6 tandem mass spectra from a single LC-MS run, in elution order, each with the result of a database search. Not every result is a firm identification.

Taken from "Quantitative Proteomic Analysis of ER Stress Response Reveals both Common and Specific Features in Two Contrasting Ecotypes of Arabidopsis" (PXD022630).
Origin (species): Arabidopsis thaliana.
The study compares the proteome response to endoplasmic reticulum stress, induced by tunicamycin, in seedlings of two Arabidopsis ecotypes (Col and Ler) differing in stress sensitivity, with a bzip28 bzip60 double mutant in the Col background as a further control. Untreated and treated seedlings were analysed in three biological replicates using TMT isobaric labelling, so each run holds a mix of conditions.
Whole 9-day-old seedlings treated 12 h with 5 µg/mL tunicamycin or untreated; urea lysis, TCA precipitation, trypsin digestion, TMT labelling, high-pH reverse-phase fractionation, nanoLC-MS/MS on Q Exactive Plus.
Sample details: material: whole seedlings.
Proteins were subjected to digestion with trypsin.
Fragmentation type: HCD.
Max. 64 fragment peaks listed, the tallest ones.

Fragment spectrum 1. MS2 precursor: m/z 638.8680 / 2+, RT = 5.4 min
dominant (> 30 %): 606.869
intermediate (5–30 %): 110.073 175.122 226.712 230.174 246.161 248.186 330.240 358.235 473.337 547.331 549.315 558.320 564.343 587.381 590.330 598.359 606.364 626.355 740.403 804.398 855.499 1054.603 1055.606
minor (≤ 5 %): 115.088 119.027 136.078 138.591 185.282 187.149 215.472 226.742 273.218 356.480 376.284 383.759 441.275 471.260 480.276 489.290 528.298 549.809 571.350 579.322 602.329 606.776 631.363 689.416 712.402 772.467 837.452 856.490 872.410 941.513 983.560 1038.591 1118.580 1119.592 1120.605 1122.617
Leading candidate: (tmt)-QM(ox)GQNPK(tmt) - strong
Organism: Arabidopsis thaliana
Stretches of unproven order: G3-Q4
Matched peaks: 230.17: tag ion | 330.24: a1 | 358.24: b1 | 376.28: y1 | 441.28: b2-CH4SO | 473.34: y2 | 587.38: y3 | 606.87: parent-CH4SO 2+ | 626.36: b4-CH4SO | 740.40: b5-CH4SO | 772.47: y5 | 804.40: b5 | 837.45: b6-CH4SO | 855.50: y6-CH4SO | 856.49: y6-CH4SO isotope

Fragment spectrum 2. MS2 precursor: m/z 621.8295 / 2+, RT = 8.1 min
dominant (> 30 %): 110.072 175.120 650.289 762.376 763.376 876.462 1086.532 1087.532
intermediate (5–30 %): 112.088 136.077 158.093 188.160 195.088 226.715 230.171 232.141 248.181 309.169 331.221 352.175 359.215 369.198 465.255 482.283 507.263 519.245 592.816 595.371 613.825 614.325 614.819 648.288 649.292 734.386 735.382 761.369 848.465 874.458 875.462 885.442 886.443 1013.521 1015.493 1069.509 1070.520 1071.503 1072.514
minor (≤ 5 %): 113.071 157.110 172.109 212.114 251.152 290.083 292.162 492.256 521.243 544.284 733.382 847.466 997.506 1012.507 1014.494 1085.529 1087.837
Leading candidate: (tmt)-EC(cam)ELIHGR - strong
Stretches of unproven order: none
Matched peaks: 110.07: imm. H | 112.09: imm. R-NH3 | 157.11: y1-H2O | 158.09: y1-NH3 | 175.12: y1 | 230.17: tag ion | 232.14: y2 | 331.22: a1 | 352.18: y3-NH3 | 359.22: b1 | 369.20: y3 | 465.26: y4-NH3 | 482.28: y4 | 519.25: b2 | 595.37: y5 | 648.29: b3 | 733.38: a4 | 761.37: b4 | 874.46: b5

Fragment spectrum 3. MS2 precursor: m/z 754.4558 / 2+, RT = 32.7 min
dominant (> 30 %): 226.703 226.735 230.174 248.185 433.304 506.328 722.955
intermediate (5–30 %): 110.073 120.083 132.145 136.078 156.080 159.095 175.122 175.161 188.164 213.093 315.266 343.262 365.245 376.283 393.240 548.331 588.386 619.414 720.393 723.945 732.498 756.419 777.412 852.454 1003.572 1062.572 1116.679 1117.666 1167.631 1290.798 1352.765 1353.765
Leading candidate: (tmt)-YLLLGGNDGK(tmt) - strong
Stretches of unproven order: G5-N7
Matched peaks: 136.08: imm. Y | 230.17: tag ion | 365.25: a1 | 376.28: y1 | 393.24: b1 | 433.30: y2 | 506.33: b2 | 548.33: y3 | 619.41: b3 | 732.50: b4

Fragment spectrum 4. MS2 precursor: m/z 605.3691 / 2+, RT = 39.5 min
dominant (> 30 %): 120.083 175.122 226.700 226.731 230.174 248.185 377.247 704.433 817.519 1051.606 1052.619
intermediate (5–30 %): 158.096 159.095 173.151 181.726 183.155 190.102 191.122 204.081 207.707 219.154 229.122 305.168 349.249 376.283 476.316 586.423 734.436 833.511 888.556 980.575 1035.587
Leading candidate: (tmt)-FVEVLAFR - strong
Stretches of unproven order: E3-V4
Matched peaks: 120.08: imm. F | 158.10: y1-NH3 | 175.12: y1 | 229.12: int. VE | 230.17: tag ion | 305.17: y2-NH3 | 349.25: a1 | 377.25: b1 | 476.32: b2 | 704.43: b4 | 734.44: y6 | 817.52: b5 | 833.51: y7 | 888.56: b6

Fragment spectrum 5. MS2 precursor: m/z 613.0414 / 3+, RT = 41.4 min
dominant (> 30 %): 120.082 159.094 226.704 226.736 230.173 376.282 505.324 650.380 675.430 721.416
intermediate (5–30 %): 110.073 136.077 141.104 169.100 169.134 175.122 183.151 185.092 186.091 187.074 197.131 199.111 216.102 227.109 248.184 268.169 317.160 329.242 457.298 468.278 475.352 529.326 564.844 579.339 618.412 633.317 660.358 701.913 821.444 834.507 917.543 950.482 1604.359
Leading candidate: (tmt)-SVYAALTNLGLEK(tmt) - very strong
Stretches of unproven order: S1-Y3, T7-L9
Matched peaks: 136.08: imm. Y | 230.17: tag ion | 376.28: y1 | 505.32: y2 | 579.34: b3 | 618.41: y3 | 650.38: b4 | 675.43: y4 | 721.42: b5 | 834.51: b6 | 917.54: b7-H2O

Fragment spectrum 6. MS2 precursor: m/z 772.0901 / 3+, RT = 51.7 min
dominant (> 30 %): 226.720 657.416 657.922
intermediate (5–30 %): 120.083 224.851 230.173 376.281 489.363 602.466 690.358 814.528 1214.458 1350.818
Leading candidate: unidentified